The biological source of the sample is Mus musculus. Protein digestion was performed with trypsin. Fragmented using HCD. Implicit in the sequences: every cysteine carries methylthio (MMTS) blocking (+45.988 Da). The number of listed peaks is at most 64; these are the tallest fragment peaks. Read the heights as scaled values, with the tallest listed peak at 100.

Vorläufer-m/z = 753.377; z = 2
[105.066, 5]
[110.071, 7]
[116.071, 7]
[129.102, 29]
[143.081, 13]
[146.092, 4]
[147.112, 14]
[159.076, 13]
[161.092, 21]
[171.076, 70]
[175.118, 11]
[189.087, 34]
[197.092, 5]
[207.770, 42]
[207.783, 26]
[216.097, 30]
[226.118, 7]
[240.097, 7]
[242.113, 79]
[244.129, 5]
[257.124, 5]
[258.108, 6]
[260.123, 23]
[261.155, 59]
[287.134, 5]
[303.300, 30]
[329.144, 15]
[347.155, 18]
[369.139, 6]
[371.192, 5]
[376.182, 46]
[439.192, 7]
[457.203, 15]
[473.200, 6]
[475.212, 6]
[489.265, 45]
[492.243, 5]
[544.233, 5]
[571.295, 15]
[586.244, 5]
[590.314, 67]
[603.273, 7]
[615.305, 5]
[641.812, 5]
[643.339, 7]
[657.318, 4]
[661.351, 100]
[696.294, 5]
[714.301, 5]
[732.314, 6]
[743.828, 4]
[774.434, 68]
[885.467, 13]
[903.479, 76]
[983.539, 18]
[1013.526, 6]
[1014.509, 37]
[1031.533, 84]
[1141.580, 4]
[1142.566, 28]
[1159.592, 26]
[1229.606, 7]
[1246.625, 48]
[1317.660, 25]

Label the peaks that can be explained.
mz,ion
129.102,y1-H2O
147.112,y1
159.076,internal AS
161.092,a2
171.076,b2-H2O
189.087,b2
216.097,internal SQ
240.097,internal QE-H2O
242.113,b3-H2O
244.129,y2-NH3
257.124,internal QQ
258.108,internal QE
260.123,b3
261.155,y2
287.134,internal ASQ
329.144,b4-H2O
347.155,b4
371.192,internal QEI
376.182,y3
457.203,b5-H2O
473.200,internal SQQE
475.212,b5
489.265,y4
571.295,y10-H2O++
586.244,b6-NH3
590.314,y5
603.273,b6
615.305,y11-NH3++
643.339,y6-H2O
661.351,y6
714.301,b7-H2O
732.314,b7
774.434,y7
885.467,y8-H2O
903.479,y8
1013.526,y9-H2O
1014.509,y9-NH3
1031.533,y9
1141.580,y10-H2O
1142.566,y10-NH3
1159.592,y10
1229.606,y11-NH3
1246.625,y11
1317.660,y12

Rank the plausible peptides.
1) STASQQEIATLDNK (near certain)